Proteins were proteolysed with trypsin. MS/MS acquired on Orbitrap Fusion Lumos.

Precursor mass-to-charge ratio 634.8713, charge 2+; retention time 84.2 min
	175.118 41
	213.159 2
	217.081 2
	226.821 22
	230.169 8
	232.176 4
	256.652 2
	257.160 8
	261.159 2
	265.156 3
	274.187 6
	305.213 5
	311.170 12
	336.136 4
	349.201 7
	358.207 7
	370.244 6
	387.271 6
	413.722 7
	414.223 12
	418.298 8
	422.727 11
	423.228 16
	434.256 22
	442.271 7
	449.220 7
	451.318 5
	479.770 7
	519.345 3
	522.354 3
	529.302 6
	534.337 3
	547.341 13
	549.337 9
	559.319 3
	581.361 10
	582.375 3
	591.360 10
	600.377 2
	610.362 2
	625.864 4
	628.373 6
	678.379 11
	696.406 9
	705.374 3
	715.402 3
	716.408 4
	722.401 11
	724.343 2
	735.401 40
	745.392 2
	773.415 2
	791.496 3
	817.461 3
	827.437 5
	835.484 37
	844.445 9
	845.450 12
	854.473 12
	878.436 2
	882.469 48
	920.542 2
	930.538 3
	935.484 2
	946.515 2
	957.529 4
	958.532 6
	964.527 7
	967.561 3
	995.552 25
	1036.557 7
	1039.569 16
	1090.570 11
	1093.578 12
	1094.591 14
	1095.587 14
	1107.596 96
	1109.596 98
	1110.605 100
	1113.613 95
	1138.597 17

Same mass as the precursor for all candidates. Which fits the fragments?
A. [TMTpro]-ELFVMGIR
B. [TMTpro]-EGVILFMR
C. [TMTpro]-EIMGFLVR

Candidate C, [TMTpro]-EIMGFLVR.

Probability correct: 99%
Explained peaks:
y1: 175.118
y2-NH3: 257.160
y2: 274.187
intact tag: 305.213
internal MGF: 336.136
y3-NH3: 370.244
y3: 387.271
b1: 434.256
internal IMGF: 449.220
a2: 519.345
y4: 534.337
b2: 547.341
y5: 591.360
prec-H2O++: 625.864
b3: 678.379
y6-NH3: 705.374
y6: 722.401
b4: 735.401
y7: 835.484
a5: 854.473
b5: 882.469
a6: 967.561
b6: 995.552